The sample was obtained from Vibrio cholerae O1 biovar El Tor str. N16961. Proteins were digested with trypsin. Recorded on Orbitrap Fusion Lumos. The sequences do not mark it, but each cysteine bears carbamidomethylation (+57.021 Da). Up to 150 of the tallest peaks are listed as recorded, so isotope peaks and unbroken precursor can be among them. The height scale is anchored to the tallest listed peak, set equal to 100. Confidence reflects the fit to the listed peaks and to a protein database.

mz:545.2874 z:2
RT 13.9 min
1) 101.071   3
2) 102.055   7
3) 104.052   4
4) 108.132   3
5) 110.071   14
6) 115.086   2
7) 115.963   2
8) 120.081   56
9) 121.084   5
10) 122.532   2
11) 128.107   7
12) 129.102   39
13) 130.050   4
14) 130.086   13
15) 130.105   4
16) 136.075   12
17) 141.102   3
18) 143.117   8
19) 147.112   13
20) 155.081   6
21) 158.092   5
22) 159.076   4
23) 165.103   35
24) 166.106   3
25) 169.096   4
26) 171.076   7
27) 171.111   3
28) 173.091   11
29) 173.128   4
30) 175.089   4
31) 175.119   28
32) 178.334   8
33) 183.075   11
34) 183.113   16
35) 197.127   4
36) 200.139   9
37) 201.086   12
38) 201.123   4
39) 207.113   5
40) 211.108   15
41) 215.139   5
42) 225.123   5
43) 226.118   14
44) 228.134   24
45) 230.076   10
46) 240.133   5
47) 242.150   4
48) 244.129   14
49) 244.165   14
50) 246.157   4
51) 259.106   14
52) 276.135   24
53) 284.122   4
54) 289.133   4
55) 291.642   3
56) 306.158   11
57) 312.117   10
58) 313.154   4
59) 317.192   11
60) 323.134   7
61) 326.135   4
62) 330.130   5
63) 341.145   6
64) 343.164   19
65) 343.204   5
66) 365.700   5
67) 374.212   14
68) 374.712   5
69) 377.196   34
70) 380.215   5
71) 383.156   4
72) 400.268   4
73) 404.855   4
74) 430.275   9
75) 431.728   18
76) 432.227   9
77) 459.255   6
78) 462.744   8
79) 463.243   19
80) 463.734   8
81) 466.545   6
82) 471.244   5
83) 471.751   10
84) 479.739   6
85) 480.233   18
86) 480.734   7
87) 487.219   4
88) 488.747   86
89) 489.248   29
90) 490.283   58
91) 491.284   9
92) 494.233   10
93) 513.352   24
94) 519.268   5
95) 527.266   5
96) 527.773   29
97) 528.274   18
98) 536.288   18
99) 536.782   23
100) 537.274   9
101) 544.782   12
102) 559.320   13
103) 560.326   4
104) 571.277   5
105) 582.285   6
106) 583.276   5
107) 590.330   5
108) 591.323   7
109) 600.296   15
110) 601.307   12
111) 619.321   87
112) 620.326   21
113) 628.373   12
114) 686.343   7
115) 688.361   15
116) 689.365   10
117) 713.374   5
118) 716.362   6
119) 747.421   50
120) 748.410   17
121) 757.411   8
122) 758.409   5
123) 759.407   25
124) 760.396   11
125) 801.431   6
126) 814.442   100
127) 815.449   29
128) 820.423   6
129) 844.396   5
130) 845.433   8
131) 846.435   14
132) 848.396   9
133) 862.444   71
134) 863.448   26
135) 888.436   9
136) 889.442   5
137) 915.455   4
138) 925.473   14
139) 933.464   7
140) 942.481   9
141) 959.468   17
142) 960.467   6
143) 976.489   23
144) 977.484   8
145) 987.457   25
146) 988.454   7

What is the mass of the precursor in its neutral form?
1088.560 Da, the result of (m/z minus 1.00728) times 2.

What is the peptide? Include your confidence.
LNDKEIAMR - 0.99

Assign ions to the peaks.
619.321 y_5; 488.747 y_8 2+; 862.444 y_7; 490.283 y_4; 747.421 y_6; 377.196 y_3; 489.248 y_8 2+ isotope; 175.119 y_1; 863.448 y_7 isotope; 228.134 b_2; 536.782 precursor-NH3 2+; 976.489 y_8; 620.326 y_5 isotope; 343.164 b_3; 431.728 y_7 2+; 480.233 y_8-NH3 2+; 536.288 precursor-H2O 2+; 959.468 y_8-NH3; 600.296 b_5; 211.108 b_2-NH3; 244.129 int. DK; 374.212 y_6 2+; 601.307 y_5-H2O; 306.158 y_2; 230.076 int. ND; 491.284 y_4 isotope; 200.139 a_2; 432.227 y_7 2+ isotope; 977.484 y_8 isotope; 845.433 y_7-NH3; 102.055 immonium E; 480.734 y_8-NH3 2+ isotope; 960.467 y_8-NH3 isotope; 479.739 y_8-H2O 2+; 582.285 b_5-H2O; 158.092 y_1-NH3; 713.374 b_6; 374.712 y_6 2+ isotope; 583.276 b_5-NH3; 365.700 y_6-NH3 2+; 104.052 immonium M; 915.455 b_8; 289.133 y_2-NH3; 326.135 b_3-NH3; 291.642 b_5-H2O 2+
Likely also present: EAEAEEIAAR (2+, m/z 544.76): 201.086 b_2; 246.157 y_2; 317.192 y_3; 330.130 b_3; 430.275 y_4; 559.320 y_5; 688.361 y_6; 888.436 y_8